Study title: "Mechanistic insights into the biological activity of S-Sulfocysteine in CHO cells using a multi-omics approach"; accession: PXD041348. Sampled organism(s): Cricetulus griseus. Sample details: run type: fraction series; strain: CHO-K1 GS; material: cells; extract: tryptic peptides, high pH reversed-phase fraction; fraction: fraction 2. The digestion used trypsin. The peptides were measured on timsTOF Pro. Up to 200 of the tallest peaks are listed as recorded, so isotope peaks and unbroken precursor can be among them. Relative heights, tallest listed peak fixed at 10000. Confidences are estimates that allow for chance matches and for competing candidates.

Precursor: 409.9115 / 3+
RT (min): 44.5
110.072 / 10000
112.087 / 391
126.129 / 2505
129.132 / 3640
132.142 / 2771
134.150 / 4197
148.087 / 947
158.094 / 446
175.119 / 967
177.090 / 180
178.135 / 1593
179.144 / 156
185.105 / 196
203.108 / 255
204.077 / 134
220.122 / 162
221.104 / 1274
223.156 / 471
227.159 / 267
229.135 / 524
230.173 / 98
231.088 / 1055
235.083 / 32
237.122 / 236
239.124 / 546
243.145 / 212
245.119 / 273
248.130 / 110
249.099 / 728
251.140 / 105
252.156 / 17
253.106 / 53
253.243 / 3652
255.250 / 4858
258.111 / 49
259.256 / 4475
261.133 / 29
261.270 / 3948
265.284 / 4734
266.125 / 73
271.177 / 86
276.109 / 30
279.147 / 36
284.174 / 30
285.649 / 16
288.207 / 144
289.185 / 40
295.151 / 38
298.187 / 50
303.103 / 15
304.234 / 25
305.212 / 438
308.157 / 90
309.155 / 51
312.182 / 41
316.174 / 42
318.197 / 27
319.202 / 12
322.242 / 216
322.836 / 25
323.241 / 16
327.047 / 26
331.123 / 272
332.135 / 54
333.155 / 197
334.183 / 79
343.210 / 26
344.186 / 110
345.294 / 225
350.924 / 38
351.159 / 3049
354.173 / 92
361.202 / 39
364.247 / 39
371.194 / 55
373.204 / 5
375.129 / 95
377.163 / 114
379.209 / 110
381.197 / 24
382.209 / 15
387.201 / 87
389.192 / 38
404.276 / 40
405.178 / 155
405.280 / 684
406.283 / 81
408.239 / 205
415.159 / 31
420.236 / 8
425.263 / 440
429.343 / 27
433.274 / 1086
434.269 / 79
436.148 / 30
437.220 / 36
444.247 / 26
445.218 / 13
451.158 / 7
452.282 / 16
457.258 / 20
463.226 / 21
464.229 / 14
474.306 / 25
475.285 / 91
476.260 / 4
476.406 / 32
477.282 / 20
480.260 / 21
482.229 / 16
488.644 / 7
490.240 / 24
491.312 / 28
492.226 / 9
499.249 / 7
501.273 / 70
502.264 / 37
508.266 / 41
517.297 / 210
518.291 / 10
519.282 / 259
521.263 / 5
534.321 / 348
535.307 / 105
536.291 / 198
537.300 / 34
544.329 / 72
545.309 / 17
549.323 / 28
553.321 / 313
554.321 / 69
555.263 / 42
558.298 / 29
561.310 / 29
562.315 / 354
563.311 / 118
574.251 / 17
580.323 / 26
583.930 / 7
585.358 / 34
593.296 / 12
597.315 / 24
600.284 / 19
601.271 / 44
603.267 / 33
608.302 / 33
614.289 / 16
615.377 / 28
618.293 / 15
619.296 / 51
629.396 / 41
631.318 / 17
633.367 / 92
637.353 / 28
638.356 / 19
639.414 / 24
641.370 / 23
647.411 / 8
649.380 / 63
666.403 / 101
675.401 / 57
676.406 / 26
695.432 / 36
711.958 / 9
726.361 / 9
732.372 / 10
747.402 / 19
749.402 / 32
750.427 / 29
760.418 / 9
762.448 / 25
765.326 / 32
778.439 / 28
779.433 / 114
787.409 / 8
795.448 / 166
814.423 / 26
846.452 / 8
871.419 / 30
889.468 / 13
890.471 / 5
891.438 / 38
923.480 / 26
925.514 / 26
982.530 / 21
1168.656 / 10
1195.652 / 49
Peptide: (tmtpro)-QEIQHLR
P(correct): 50%
Competing matches: (tmtpro)-QELQHIR 50%
Annotation, taking the likeliest candidate: 110.072 (imm. H); 112.087 (imm. R-NH3); 126.129 (reporter ion); 129.132 (reporter ion); 132.142 (reporter ion); 134.150 (reporter ion); 158.094 (y1-NH3+); 175.119 (y1+); 271.177 (y2-NH3+); 288.207 (y2+); 305.212 (whole tag); 371.194 (int EIQ); 379.209 (int IQH); 405.280 (a1+); 406.283 (a1+ iso1); 408.239 (y3-NH3+); 425.263 (y3+); 433.274 (b1+); 534.321 (a2+); 535.307 (y4-H2O+); 536.291 (y4-NH3+); 553.321 (y4+); 554.321 (y4+ iso1); 562.315 (b2+); 647.411 (a3+); 649.380 (y5-NH3+); 666.403 (y5+); 675.401 (b3+); 676.406 (b3+ iso1); 795.448 (y6+)